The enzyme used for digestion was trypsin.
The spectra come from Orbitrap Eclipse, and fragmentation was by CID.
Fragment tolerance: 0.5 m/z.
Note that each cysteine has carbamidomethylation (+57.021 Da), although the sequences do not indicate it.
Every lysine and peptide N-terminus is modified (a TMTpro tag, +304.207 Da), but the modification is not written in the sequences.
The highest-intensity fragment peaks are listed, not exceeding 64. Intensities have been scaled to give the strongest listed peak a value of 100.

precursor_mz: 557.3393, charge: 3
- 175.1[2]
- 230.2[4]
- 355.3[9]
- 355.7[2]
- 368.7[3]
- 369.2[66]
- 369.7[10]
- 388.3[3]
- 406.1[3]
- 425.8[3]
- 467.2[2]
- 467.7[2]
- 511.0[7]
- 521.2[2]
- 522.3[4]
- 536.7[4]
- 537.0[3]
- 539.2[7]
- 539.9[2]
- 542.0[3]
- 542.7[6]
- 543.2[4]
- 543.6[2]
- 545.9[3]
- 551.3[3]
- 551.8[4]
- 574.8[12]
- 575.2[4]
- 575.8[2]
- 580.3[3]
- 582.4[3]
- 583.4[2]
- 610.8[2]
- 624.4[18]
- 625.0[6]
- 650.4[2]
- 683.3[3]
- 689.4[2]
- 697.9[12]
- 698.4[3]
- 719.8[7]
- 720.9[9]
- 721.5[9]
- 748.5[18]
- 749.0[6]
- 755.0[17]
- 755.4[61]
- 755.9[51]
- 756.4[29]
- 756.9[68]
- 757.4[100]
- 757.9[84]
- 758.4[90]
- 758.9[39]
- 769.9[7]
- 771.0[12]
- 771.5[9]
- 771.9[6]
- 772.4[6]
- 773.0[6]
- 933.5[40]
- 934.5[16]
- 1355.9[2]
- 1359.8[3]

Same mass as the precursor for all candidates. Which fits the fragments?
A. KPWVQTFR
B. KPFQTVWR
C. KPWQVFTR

Select C (KPWQVFTR). Matches (b and y ions) = 9 for A, 7 for B and 11 for C.

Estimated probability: 0.99
Labelled peaks:
ion	m/z
b1++	369.2
y7	933.5
b7++	748.5
b5++	624.4
y7 isotope	934.5
b6++	697.9
b4++	574.8
b3++	511.0
y4	522.3
y3-NH3	406.1
y5	650.4
y7++	467.2
y1	175.1